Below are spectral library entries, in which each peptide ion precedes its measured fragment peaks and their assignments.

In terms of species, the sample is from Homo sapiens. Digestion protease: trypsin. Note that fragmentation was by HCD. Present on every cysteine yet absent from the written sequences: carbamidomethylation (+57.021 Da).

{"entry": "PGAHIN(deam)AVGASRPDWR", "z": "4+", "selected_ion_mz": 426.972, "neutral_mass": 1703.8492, "x": [110.072, 129.103, 143.118, 159.077, 159.092, 162.103, 168.095, 175.119, 182.093, 190.098, 209.104, 223.156, 227.114, 238.130, 238.635, 248.115, 266.125, 294.120, 295.657, 296.149, 308.665, 317.174, 327.147, 331.175, 331.667, 335.183, 344.171, 358.199, 361.199, 363.178, 372.198, 408.711, 444.227, 448.273, 456.222, 472.740, 476.266, 493.922, 494.236, 522.274, 527.262, 536.611, 549.237, 557.793, 573.279, 584.280, 588.289, 592.303, 606.303, 606.799, 614.815, 615.308, 624.311, 659.327, 661.343, 662.327, 671.849, 683.348, 754.385, 799.383, 868.427, 869.415, 927.447, 982.497], "intensity": [12, 2, 3, 2, 2, 2, 4, 6, 4, 2, 2, 2, 2, 2, 2, 3, 9, 4, 5, 24, 2, 2, 2, 3, 7, 14, 4, 4, 100, 29, 2, 2, 2, 2, 2, 28, 4, 4, 7, 9, 2, 5, 2, 24, 6, 28, 3, 2, 2, 3, 4, 20, 2, 3, 3, 5, 5, 10, 19, 3, 4, 15, 5, 3], "ion": ["immonium H", "", "", "internal-AS", "immonium W", "", "", "y1", "b4 2+", "", "internal-AH", "", "", "", "b5 2+", "", "internal-GAH", "", "", "b6 2+", "", "", "", "", "b7 2+", "a4", "y2-NH3", "", "y2", "b4", "y10 3+", "y6 2+", "y7 2+", "", "internal-SRPD", "y8 2+", "b5", "y13 3+", "", "y9 2+", "", "y15 3+", "", "y10 2+", "y4", "", "", "", "y11-H2O 2+", "", "", "y11 2+", "", "", "", "b7", "y12 2+", "", "", "y6-NH3", "", "", "y8-NH3", ""]}
How sure: 0.99